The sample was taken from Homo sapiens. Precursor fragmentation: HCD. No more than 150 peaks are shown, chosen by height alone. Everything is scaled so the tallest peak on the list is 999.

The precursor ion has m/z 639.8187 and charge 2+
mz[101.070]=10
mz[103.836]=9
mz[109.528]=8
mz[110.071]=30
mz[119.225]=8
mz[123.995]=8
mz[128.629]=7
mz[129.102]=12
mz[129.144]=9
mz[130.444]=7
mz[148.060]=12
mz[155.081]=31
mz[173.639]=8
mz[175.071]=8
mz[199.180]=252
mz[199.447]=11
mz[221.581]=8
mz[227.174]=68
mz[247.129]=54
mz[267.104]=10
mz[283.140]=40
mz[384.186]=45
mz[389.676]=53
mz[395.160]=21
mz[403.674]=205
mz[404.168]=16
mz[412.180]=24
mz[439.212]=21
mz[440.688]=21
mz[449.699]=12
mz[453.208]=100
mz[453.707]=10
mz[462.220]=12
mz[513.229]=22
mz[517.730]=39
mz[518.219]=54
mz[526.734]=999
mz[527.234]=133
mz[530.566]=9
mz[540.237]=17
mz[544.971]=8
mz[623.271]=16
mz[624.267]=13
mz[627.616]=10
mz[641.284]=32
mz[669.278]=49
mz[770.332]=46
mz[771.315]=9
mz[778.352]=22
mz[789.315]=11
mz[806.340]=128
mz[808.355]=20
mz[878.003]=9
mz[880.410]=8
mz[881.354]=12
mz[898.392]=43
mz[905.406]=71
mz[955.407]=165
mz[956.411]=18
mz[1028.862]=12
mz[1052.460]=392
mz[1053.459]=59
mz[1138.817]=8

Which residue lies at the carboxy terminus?
Glutamate (E).

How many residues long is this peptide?
It has 11 residues.

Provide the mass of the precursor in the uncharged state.
The neutral mass is 1277.623 Da, from (m/z − 1.00728) × 2.

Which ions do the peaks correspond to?
  148.060 y1
  247.129 y2
  384.186 y3
  513.229 y4
  770.332 y6
  898.392 y7
  449.699 y7^2
  955.407 y8
  1052.460 y9
  526.734 y9^2
  227.174 b2
  623.271 y5-18
  881.354 y7-17
  440.688 y7-18^2
  517.730 y9-18^2
  518.219 y9-17^2
  199.180 a2
  155.081 internal PG
  283.140 internal PGQ
  412.180 internal PGQE
  540.237 internal PGQEQ
  669.278 internal PGQEQE
  101.070 imm(Q)
  110.071 imm(H)
  527.234 y9^2 iso1
  956.411 y8 iso1
  1053.459 y9 iso1

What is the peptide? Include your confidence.
LIPGQEQEHVE [confident, 99%]

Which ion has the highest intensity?
m/z 526.734 corresponds to y9^2, i.e. the last 9 residues (PGQEQEHVE), charge 2+.